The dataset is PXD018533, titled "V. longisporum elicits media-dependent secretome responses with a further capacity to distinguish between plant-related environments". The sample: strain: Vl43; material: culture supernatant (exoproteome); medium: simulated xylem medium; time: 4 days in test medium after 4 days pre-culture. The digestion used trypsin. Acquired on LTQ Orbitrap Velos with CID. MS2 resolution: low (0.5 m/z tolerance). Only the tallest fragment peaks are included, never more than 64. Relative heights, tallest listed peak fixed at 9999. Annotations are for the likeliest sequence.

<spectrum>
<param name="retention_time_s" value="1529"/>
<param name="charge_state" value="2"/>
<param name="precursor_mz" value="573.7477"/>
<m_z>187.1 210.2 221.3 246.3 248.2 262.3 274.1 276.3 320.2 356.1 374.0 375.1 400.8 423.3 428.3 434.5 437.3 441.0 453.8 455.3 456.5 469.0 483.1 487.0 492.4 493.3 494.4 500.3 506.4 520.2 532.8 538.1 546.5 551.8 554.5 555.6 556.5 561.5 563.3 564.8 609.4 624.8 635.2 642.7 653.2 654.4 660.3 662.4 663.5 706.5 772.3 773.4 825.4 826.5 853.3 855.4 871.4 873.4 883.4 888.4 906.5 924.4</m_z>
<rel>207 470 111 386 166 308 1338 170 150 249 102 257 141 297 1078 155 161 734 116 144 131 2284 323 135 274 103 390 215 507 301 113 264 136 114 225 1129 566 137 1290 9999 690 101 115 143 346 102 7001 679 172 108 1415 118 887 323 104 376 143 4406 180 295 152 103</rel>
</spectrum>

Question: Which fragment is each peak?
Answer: y3 +M(ox)TR = 423.3 | y4 +A = 494.4 | y5 +D = 609.4 | y6 +Y = 772.3 | y7 +T = 873.4 | b2 +SW = 274.1 | b3 +T = 375.1 | b5 +YD = 653.2 | y7-H2O = 855.4 | y7-H2O++ = 428.3 | b4-H2O = 520.2 | a2 = 246.3 | precursor-H2O++ = 564.8 | b5 isotope = 654.4 | y6 isotope = 773.4

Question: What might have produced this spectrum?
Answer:
1. SWTYDAM(ox)TR | very strong, 99%

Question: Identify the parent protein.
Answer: Tyrosinase like protein (HYQ45_003770, A0A8I2ZUB0), residues 240 to 248; number of other genes with the same peptide: 4.

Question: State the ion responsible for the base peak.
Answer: You are looking at precursor-H2O++ at m/z 564.8, which corresponds to the whole peptide after loss of water.